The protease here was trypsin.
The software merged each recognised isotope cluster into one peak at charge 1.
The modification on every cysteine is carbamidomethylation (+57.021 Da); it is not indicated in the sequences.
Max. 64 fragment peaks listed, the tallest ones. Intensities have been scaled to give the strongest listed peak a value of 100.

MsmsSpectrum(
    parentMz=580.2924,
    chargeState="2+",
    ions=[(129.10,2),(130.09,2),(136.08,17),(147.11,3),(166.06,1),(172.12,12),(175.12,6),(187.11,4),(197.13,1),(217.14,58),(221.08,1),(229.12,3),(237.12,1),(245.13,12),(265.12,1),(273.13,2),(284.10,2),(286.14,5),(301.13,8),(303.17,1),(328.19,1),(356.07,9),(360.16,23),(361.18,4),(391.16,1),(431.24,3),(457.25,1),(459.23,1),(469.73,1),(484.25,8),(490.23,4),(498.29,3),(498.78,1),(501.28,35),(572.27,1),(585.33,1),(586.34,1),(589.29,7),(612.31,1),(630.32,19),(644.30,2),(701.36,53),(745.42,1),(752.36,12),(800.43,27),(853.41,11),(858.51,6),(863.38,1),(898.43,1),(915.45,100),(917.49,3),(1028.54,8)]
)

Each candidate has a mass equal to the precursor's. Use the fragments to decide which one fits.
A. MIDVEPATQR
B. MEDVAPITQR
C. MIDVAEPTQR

C, sequence MIDVAEPTQR.

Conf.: almost certain
Fragment assignments: 175.12 -> y1; 217.14 -> a2; 229.12 -> int(ID); 245.13 -> b2; 286.14 -> int(DVA); 303.17 -> y2; 328.19 -> int(IDV); 360.16 -> b3; 459.23 -> b4; 484.25 -> y4-NH3; 501.28 -> y4; 612.31 -> y5-H2O; 630.32 -> y5; 701.36 -> y6; 800.43 -> y7; 898.43 -> y8-NH3; 915.45 -> y8; 1028.54 -> y9